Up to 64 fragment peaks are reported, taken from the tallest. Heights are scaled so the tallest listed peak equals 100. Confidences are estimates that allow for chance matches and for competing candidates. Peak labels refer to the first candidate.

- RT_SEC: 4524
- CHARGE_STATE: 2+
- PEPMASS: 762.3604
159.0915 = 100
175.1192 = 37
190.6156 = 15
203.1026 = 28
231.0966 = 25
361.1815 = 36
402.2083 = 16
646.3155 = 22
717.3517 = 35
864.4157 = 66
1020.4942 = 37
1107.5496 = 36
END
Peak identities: Imm-W at 159.09; y8+ at 864.42; y10+ at 1020.49; y1+ at 175.12; y3+ at 361.18; y11+ at 1107.55; y7+ at 717.35; a2+ at 203.10; b2+ at 231.10; y6+ at 646.32
Match: TEWSGVFAGLDADR, secure, 99%
Mods: none
Chemical formula: C67H98N18O23
Calculated monoisotopic mass: 1522.7052 Da
Matched intensity: 93%
Bond coverage: 8 of 13
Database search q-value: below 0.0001
Organism: Streptococcus pneumoniae
Stretches of unproven order: T1-E2, G5-V6, G9-D11, A12-D13

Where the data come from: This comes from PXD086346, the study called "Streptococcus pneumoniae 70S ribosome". The origin of the sample is Streptococcus pneumoniae TIGR4. Conditions of this sample: strain: TIGR4; material: purified 70S ribosome; genotype: wild type; extract: in-gel trypsin digest, three gel slices. Proteolysis: trypsin. Which instrument? Q Exactive HF.